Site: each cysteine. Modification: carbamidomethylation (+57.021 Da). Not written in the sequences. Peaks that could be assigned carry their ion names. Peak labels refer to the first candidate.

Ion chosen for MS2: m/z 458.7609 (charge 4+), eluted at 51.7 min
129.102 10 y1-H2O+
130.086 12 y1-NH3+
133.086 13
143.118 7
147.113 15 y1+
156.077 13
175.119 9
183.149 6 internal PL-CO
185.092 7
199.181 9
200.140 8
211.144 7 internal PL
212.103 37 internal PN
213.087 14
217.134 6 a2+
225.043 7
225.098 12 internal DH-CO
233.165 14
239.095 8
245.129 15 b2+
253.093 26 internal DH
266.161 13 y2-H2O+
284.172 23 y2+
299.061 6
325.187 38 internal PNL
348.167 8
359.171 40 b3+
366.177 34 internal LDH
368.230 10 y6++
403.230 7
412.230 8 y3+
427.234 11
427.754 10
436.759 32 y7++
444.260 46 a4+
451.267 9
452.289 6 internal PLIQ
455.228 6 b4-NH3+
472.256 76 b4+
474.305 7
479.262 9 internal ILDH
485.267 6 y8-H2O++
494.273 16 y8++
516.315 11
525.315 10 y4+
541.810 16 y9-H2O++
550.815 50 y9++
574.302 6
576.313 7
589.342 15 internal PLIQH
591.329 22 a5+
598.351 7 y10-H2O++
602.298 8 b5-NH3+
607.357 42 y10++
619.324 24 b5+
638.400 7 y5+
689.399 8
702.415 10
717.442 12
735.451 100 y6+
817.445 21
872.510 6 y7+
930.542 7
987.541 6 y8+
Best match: FPNLFILDHPLIQHK
Match probability: 0.99
Modified residues: none
Chemical formula: C89H134N22O20
Calculated mass: 1831.0145 Da
Precursor mass error: +0.0 ppm
Matched intensity: 77%
Backbone bonds with an ion: 13 of 14
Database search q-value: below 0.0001
Source protein: Uracil phosphoribosyltransferase (upp, Q0KD57)
Residues: 7-21

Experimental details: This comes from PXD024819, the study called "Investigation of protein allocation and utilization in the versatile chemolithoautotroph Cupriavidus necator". Species of origin: Cupriavidus necator H16. Recorded for this sample: strain: H16 (DSM 428); genome: GCA_000009285.2; material: whole cells; setting: chemostat steady state; medium: minimal medium, ammonium limitation (fructose carbon source); dilution rate: 0.20 per hour. The digesting enzyme was trypsin. Instrument used: Q Exactive HF. Fragmentation used: HCD.